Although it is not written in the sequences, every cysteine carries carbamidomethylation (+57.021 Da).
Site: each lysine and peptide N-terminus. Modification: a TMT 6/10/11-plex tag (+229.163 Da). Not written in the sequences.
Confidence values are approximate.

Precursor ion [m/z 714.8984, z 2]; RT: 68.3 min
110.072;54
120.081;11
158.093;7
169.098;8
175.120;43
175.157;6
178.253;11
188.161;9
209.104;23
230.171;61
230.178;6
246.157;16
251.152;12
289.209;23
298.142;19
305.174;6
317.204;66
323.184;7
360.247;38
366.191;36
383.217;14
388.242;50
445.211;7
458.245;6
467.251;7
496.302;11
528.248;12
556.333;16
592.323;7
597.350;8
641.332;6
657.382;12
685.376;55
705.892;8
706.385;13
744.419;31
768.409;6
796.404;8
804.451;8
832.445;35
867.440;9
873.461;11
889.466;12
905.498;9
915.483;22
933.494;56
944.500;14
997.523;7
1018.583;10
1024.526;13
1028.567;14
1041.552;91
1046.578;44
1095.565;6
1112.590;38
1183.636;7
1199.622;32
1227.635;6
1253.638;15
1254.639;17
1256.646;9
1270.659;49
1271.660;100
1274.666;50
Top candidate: SAPAEFTLHAR
Chance of being right: 0.99
Alternatives: none found
PTMs: only the fixed ones
Molecular formula: C61[13C]4H102N17[15N]O18
Matched intensity: 72%
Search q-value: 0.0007
Protein match: Glycine betaine methyltransferase (mtgB, Q24SP7)
Location: 68-78
Residues the ladder does not order: none
Peaks accounted for: immonium H (110.072) | immonium F (120.081) | y1-17 (158.093) | int. AP (169.098) | y1 (175.120) | int. HA (209.104) | cleaved tag (230.171) | y2 (246.157) | int. LH (251.152) | a1 (289.209) | int. PAE (298.142) | b1 (317.204) | a2 (360.247) | y3-17 (366.191) | y3 (383.217) | b2 (388.242) | int. PAEF (445.211) | y4 (496.302) | b4 (556.333) | b9^2+ (592.323) | y5 (597.350) | a5 (657.382) | b5 (685.376) | precursor-18^2+ (705.892) | precursor-17^2+ (706.385) | y6 (744.419) | a6 (804.451) | b6 (832.445) | y7 (873.461) | a7 (905.498) | b7-18 (915.483) | b7 (933.494) | y8 (944.500) | a8 (1018.583) | y9-17 (1024.526) | b8-18 (1028.567) | y9 (1041.552) | b8 (1046.578) | y10-17 (1095.565) | y10 (1112.590) | b9 (1183.636)

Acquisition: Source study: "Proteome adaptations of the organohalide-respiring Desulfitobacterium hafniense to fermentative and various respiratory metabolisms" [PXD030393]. Taxon: Desulfitobacterium hafniense DCB-2. Sample details: strain: DCB-2; material: cells; extract: OFF-Gel peptide fraction; fraction: 10. The enzyme used for digestion was trypsin. Instrument = Orbitrap Fusion Lumos; fragmentation = HCD.